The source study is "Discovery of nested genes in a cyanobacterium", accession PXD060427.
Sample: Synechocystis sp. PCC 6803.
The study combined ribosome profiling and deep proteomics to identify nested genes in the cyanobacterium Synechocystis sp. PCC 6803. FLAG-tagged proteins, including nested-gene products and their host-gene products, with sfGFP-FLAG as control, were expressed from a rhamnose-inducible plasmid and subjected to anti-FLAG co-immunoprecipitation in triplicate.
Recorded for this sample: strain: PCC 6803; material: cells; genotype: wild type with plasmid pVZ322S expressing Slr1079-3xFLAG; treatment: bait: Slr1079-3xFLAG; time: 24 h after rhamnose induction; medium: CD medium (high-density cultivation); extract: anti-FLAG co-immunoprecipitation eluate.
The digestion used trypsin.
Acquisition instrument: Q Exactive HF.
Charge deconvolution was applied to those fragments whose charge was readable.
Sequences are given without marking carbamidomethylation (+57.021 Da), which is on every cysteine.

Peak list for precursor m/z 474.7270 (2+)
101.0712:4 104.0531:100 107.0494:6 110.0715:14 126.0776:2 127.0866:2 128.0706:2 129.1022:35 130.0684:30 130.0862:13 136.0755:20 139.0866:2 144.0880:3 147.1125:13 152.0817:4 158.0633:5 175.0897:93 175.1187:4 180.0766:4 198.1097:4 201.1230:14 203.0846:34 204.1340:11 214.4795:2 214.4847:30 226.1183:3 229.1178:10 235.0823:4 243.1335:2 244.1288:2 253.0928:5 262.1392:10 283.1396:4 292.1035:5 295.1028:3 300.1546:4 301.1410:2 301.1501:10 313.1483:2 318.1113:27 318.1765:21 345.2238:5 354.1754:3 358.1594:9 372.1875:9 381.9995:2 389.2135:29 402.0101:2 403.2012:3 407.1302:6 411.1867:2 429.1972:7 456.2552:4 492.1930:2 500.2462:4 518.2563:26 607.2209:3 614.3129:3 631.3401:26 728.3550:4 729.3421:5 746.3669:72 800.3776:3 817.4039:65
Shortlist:
#1 MADLEANGK, probability 99%
Formula: C38H65N11O15S; Calculated monoisotopic mass: 947.4382 Da; Mass error: +1.3 ppm; Explained intensity: 76%; Taxon: Synechocystis sp.
Identified fragments:
101.0712 4 unknown
104.0531 100 immonium M
107.0494 6 unknown
110.0715 14 unknown
126.0776 2 unknown
127.0866 2 unknown
128.0706 2 unknown
129.1022 35 y1-H2O
130.0684 30 unknown
130.0862 13 y1-NH3
136.0755 20 unknown
139.0866 2 unknown
144.0880 3 unknown
147.1125 13 y1
152.0817 4 unknown
158.0633 5 unknown
175.0897 93 a2
175.1187 4 unknown
180.0766 4 unknown
198.1097 4 unknown
201.1230 14 internal DL-CO
203.0846 34 b2
204.1340 11 y2
214.4795 2 unknown
214.4847 30 unknown
226.1183 3 unknown
229.1178 10 internal DL
235.0823 4 unknown
243.1335 2 internal LE
244.1288 2 unknown
253.0928 5 unknown
262.1392 10 unknown
283.1396 4 unknown
292.1035 5 unknown
295.1028 3 unknown
300.1546 4 internal ADL
301.1410 2 unknown
301.1501 10 y3-NH3
313.1483 2 unknown
318.1113 27 b3
318.1765 21 y3
345.2238 5 unknown
354.1754 3 unknown
358.1594 9 internal DLE
372.1875 9 y4-NH3
381.9995 2 unknown
389.2135 29 y4
402.0101 2 unknown
403.2012 3 unknown
407.1302 6 unknown
411.1867 2 unknown
429.1972 7 internal ADLE
456.2552 4 unknown
492.1930 2 unknown
500.2462 4 y5-H2O
518.2563 26 y5
607.2209 3 unknown
614.3129 3 y6-NH3
631.3401 26 y6
728.3550 4 y7-H2O
729.3421 5 y7-NH3
746.3669 72 y7
800.3776 3 y8-NH3
817.4039 65 y8